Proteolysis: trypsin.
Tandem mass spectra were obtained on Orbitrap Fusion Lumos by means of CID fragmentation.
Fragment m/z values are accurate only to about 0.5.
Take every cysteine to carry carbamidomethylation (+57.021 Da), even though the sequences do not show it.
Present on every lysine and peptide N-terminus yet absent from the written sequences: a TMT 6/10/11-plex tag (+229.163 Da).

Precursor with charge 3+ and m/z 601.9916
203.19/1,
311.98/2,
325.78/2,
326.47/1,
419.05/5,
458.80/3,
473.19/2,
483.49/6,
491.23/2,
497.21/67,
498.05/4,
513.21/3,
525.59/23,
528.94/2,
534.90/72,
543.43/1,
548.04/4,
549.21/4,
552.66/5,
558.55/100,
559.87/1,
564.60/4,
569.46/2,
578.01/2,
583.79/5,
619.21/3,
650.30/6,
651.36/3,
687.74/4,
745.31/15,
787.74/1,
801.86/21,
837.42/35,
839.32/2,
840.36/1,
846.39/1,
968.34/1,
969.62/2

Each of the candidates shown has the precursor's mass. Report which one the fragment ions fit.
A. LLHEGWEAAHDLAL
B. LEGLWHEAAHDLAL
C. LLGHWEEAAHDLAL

LLGHWEEAAHDLAL (C). Number of matched b and y ions: 11 for A, 11 for B and 16 for C.

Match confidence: confident
Labelled peaks:
b13³⁺: 558.55
b12³⁺: 534.90
b11³⁺: 497.21
b13²⁺: 837.42
b12²⁺: 801.86
b11²⁺: 745.31
b4: 650.30
b7²⁺: 548.04
b3: 513.21
b4 M+1: 651.36
b4²⁺: 325.78
y10²⁺: 578.01
y8: 839.32
y8 M+1: 840.36
y9: 968.34